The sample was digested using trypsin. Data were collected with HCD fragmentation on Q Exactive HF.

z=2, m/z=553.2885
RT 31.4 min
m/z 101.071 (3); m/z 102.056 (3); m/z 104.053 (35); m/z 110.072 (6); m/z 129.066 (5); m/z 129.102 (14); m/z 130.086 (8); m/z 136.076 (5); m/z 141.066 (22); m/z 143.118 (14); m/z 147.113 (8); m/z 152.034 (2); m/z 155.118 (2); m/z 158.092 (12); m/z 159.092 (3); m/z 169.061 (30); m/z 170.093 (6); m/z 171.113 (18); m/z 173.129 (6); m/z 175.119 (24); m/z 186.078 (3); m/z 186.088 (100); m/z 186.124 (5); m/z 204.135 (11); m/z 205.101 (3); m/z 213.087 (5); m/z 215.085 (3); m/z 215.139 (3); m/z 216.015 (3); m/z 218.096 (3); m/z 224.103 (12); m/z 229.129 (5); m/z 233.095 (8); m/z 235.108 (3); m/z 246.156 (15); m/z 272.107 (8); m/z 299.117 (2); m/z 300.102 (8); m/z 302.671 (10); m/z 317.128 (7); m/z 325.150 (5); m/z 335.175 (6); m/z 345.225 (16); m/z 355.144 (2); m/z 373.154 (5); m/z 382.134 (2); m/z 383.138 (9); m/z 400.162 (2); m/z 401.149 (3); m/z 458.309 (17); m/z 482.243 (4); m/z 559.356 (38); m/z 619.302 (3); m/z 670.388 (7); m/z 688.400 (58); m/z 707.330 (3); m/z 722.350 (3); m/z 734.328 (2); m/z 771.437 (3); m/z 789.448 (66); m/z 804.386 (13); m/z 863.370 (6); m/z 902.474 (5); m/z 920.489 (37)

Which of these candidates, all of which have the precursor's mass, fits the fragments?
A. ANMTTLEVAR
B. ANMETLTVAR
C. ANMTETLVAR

Option C.

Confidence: 0.99
Fragment ions:
175.119	y_1
246.156	y_2
345.225	y_3
458.309	y_4
559.356	y_5
688.400	y_6
789.448	y_7
920.489	y_8
186.088	b_2
317.128	b_3
229.129	y_2-17
670.388	y_6-18
771.437	y_7-18
902.474	y_8-18
169.061	b_2-17
299.117	b_3-18
300.102	b_3-17
400.162	b_4-18
401.149	b_4-17
158.092	a_2
143.118	VA-28 internal
171.113	VA internal
205.101	MT-28 internal
215.085	MT-18 internal
215.139	TL internal
233.095	MT internal
102.056	immonium E
104.053	immonium M
Probably mixed in: AGLEDHFMGK, charge 2, m/z 552.76; its peaks: b_2 129.066, y_1 147.113, y_2 204.135, y_3 335.175, y_4 482.243, y_5 619.302, y_6 734.328, y_7 863.370